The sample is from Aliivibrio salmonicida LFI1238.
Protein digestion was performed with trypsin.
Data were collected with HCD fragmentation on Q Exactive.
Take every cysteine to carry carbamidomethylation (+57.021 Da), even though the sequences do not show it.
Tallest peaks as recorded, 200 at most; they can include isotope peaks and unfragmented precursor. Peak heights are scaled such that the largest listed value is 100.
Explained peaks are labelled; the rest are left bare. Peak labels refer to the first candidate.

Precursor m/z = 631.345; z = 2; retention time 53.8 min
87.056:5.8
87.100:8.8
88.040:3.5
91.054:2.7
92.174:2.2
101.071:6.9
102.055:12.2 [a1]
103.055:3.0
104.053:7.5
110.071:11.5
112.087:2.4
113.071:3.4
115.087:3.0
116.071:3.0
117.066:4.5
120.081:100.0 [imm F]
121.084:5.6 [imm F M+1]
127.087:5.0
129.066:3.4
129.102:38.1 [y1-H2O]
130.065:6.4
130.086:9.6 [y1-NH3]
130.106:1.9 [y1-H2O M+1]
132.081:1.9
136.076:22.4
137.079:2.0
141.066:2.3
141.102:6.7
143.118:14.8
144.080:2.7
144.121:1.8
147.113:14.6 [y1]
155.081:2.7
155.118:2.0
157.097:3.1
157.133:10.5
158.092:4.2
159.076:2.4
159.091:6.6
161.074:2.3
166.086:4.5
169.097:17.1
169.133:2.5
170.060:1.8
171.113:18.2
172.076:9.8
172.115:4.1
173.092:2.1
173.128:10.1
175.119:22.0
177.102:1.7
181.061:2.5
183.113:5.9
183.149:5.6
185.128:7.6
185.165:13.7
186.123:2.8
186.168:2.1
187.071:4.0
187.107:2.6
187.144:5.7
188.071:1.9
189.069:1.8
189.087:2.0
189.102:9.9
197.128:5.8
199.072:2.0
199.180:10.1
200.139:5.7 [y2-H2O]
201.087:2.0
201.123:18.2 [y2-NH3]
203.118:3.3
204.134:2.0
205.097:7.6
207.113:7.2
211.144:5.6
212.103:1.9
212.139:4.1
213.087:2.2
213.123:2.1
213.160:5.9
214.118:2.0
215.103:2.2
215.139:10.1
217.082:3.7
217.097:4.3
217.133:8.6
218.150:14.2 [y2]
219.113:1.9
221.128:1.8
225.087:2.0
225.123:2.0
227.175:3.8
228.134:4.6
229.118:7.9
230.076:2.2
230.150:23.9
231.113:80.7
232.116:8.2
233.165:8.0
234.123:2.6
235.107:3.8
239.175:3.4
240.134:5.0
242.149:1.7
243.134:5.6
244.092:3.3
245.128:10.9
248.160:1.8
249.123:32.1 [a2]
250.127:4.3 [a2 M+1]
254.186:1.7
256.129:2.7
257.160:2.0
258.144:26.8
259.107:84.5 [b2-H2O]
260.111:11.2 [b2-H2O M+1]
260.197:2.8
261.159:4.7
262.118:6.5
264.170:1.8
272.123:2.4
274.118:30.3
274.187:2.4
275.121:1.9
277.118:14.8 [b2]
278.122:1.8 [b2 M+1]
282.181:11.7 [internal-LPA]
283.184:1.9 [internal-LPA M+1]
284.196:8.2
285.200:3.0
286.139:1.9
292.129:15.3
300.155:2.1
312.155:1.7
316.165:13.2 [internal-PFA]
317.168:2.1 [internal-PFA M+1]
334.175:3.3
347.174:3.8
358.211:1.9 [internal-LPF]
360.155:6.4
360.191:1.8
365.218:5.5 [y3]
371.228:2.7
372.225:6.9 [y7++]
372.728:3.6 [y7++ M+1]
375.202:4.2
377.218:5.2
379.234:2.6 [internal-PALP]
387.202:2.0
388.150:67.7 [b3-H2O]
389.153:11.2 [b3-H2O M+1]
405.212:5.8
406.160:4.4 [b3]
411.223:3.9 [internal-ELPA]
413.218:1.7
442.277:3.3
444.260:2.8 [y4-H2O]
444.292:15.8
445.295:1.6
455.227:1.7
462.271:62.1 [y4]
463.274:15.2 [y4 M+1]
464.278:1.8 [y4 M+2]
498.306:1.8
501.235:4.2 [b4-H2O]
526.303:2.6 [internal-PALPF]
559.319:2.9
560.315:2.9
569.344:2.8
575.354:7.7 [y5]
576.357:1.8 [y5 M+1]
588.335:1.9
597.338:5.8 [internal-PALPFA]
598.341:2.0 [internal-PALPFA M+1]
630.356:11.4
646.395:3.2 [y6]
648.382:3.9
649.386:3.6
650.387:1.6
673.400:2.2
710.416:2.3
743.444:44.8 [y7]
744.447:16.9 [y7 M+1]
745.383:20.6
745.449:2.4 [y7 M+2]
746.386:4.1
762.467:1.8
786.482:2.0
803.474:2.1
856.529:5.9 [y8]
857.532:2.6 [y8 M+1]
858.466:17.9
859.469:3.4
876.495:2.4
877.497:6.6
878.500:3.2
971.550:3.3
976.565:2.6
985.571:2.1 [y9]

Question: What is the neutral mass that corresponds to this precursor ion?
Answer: Applying (m/z − 1.00728) × 2 yields 1260.675 Da.

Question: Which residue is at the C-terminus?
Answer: Lysine, symbol K.

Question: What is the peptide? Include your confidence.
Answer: {"(+42.01)-SFELPALPFAK": "99%"}

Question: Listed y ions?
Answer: y1, y2, y3, y4, y5, y6, y7, y8 and y9.

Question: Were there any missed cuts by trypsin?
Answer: No missed sites.